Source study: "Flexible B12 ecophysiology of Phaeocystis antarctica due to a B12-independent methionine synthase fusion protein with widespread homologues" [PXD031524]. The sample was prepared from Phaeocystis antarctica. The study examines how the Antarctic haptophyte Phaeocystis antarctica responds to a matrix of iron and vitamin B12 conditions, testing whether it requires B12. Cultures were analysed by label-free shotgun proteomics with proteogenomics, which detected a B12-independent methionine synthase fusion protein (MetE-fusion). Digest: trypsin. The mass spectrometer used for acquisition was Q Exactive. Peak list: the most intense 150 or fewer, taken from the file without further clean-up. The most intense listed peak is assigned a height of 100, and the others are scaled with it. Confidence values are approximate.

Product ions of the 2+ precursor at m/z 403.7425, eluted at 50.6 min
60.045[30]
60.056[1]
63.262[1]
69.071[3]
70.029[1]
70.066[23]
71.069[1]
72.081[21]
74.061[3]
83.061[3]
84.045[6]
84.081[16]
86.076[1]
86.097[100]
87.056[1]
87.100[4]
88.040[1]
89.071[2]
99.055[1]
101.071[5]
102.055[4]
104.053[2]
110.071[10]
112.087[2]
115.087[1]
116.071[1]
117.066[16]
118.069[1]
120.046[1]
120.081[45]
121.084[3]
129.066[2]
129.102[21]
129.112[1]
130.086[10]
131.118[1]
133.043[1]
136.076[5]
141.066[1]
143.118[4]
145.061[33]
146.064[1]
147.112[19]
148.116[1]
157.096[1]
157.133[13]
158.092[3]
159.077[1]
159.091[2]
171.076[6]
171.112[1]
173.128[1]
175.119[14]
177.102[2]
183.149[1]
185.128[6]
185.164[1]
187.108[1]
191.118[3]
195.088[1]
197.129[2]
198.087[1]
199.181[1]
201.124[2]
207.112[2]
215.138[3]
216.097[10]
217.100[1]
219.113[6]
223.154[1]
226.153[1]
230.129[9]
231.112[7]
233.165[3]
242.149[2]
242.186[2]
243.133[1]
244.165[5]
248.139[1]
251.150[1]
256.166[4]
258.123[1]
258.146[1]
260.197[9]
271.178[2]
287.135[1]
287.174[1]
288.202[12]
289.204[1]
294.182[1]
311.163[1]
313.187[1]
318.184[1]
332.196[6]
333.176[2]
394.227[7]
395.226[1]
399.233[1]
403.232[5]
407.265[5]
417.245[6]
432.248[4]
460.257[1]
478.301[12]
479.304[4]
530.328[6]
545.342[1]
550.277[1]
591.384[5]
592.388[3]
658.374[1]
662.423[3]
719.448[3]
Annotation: 147.112 = y_1, 294.182 = y_2, 407.265 = y_3, 591.384 = y_5, 719.448 = y_6, 216.097 = b_2, 287.135 = b_3, 129.102 = y_1-H2O, 130.086 = y_1-NH3, 198.087 = b_2-H2O, 60.045 = a_1, 313.187 = internal QAL, 84.045 = Q-NH3 immonium, 84.081 = K-NH3 immonium, 86.097 = L/I immonium, 101.071 = Q immonium, 120.081 = F immonium, 87.100 = L/I immonium iso1, 121.084 = F immonium iso1, 148.116 = y_1 iso1, 217.100 = b_2 iso1, 592.388 = y_5 iso1
Candidates:
1) SQALLFK: 50%
2) SQALFLK: 5%
3) NTLFAIK: 5%
4) something unlisted: 40%